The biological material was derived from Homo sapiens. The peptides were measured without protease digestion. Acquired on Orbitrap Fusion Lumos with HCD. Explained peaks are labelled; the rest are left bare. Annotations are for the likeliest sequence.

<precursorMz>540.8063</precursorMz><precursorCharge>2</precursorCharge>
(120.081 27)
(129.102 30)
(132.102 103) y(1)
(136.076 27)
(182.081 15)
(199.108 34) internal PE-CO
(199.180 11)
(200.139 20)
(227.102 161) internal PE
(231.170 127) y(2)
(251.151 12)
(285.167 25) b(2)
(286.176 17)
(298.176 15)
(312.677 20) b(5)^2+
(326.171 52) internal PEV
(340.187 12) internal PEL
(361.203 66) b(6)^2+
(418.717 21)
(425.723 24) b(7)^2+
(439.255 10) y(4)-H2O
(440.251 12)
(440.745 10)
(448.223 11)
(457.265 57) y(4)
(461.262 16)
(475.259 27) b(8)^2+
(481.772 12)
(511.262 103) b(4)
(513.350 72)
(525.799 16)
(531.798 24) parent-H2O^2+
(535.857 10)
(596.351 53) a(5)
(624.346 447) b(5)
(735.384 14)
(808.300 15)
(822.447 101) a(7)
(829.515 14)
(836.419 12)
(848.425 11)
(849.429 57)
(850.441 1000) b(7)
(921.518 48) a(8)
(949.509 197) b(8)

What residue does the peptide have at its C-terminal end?
Leucine or isoleucine [L/I].

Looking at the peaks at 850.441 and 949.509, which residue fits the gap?
The two peaks differ by 99.068; this matches valine (V), residue mass 99.068.

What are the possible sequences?
RQPELPEVI [confident]

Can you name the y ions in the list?
y1, y2 and y4.